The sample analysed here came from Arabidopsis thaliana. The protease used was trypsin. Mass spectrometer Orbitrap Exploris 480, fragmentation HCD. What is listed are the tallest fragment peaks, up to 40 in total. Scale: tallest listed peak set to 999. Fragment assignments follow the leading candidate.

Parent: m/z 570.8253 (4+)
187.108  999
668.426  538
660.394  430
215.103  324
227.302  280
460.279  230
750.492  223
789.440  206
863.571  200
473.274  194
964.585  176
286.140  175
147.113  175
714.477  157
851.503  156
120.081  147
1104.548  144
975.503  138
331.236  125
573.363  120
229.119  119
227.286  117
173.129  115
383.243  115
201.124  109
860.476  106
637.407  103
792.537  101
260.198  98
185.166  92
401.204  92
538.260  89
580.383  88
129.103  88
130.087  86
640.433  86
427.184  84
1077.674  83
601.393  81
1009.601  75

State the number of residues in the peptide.
The peptide is 22 residues long.

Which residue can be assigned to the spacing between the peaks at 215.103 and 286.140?
The distance between the peaks is 71.037, which fits the residue mass of alanine (A), 71.037.

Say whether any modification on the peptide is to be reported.
Modifications to report: none.

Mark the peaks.
y1 +K: 147.11
y2 +I: 260.20
y3 +A: 331.24
y4 +E: 460.28
y5 +I: 573.36
y6 +S: 660.39
y7 +E: 789.44
y8 +A: 860.48
y9 +D: 975.50
y10 +E: 1104.55
b2 +DV: 215.10
b3 +A: 286.14
b9: 851.50
b10 +L: 964.59
b11 +I: 1077.67
y1-H2O: 129.10
y1-NH3: 130.09
a2: 187.11
int(SI-CO): 173.13
int(SI): 201.12
int(VE): 229.12
int(AESI): 401.20

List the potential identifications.
DVAVGKPIALIVEDAESIEAIK (confidence 0.99)